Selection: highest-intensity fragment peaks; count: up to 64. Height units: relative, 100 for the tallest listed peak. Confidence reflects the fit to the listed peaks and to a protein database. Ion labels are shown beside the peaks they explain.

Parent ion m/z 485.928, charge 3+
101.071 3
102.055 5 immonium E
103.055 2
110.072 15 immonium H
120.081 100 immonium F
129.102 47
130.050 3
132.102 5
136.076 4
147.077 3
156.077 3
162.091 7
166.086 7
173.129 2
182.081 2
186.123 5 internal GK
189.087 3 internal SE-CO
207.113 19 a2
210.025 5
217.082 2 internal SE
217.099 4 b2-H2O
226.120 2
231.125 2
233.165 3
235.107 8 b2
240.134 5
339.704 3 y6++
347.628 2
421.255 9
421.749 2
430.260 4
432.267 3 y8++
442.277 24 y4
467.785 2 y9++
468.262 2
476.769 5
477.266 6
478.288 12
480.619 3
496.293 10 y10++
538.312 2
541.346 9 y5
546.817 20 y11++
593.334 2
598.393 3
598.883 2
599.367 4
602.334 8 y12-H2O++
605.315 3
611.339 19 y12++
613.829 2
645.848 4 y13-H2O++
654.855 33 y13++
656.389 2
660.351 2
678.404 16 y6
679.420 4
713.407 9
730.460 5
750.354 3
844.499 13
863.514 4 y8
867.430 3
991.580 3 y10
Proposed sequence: FSETGAGKHVPRAV (very strong)
Modified residues: none | Calculated mass: 1454.7630 Da | Termini: one end was not made by the enzyme

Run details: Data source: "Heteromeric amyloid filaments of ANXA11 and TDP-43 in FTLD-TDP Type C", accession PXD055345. The sample was taken from Homo sapiens. Sample details: material: prefrontal cortex, sarkosyl-insoluble filament extract; clinical group: FTLD-TDP type C; extract: sarkosyl-insoluble, chymotrypsin digest; fraction: 3. Enzyme used for proteolysis: chymotrypsin. Spectra were acquired by HCD fragmentation; the instrument was Q Exactive Plus.